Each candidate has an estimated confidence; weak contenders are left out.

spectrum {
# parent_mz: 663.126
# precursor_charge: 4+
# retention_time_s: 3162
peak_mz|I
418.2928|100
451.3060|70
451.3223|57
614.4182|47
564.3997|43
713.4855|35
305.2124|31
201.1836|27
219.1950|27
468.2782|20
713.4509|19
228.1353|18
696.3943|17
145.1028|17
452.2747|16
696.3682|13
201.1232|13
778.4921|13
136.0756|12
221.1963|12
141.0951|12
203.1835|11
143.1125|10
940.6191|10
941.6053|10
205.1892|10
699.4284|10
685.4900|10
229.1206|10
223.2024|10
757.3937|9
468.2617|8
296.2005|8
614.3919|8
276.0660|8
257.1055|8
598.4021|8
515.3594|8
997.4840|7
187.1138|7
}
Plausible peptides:
1. [iTRAQ8plex]-LPVVIGGLLDVDC[Carbamidomethyl]SEDVIK[iTRAQ8plex] (fairly confident, 90%)
Chemical formula: C104[13C]14H201N27[15N]2O36S | Explained intensity: 47% | Backbone bonds with an ion: 8 of 18 | Protein match: Clathrin heavy chain (CLTC, A0ABI7Z5T9) | Protein positions: 812-830 | Species: Felis catus | Precursor neutral mass: 2648.475 Da
Assigned peaks:
* 228.14 = IGG internal
* 305.21 = tag ion
* 418.29 = b1
* 451.32 = y1
* 515.36 = b2
* 564.40 = y2
* 614.42 = b3
* 685.49 = a4
* 713.49 = b4
* 778.49 = y4
* 940.62 = b7

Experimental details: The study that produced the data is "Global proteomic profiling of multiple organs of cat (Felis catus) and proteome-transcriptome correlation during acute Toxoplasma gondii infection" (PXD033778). Species of origin: Felis catus. Proteins were subjected to digestion with trypsin. Measurements were performed with TripleTOF 5600 as the instrument.